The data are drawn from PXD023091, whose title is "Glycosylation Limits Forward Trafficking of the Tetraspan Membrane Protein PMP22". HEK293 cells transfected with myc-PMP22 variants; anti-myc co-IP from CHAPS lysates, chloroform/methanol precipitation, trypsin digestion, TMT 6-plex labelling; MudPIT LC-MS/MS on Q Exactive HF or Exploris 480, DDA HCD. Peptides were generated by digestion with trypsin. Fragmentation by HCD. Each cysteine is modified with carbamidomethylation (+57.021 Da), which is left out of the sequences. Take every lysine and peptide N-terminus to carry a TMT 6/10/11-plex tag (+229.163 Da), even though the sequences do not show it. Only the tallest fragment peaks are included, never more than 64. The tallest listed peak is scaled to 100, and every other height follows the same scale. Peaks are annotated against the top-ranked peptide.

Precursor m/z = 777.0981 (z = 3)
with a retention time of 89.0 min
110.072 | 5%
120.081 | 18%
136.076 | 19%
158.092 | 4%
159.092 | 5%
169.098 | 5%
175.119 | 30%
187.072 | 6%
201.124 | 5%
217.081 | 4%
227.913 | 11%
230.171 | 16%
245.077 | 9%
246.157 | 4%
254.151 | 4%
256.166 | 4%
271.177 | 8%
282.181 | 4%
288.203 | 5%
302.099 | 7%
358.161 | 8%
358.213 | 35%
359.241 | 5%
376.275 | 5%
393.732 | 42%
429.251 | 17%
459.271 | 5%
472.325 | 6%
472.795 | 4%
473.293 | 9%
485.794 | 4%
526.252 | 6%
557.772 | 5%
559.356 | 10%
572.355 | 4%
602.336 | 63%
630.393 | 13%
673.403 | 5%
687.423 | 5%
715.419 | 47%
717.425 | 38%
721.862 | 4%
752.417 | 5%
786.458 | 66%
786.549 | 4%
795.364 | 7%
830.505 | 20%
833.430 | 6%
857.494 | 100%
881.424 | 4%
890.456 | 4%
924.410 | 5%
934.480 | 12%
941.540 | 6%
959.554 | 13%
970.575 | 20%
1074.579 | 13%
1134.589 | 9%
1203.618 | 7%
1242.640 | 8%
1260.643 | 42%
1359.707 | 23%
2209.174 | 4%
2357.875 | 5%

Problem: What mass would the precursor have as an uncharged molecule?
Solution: First m/z − 1.00728, then × 3: 2328.272 Da.

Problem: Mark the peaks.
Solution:
175.119	y1 +R
288.203	y2 +L
359.241	y3 +A
472.325	y4 +L
559.356	y5 +S
630.393	y6 +A
717.425	y7 +S
830.505	y8 +L
959.554	y9 +E
1074.579	y10 +D
1203.618	y11 +E
1260.643	y12 +G
1359.707	y13 +V
473.293	b3 +TAA
602.336	b4 +E
715.419	b5 +L
786.458	b6 +A
857.494	b7 +A
970.575	b8 +I
158.092	y1-NH3
271.177	y2-NH3
941.540	y9-H2O
1242.640	y12-H2O
687.423	a5
187.072	internal GE
201.124	internal LS
217.081	internal ED-CO
245.077	internal ED
256.166	internal LAA
302.099	internal GED
358.161	internal DEL
230.171	intact tag

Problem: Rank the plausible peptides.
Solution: TAAELAAIVGEDELSASLALR - high

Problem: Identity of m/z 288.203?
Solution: The identity of the m/z 288.203 peak is y2: the last 2 residues (LR), charge 1+.

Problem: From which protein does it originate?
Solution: Gem-associated protein 5 (GEMIN5, Q8TEQ6), residues 1070 to 1090.

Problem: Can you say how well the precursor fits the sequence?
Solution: The theoretical value, m/z 777.0986, yields a relative error of -0.6 ppm.

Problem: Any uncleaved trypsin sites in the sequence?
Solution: No.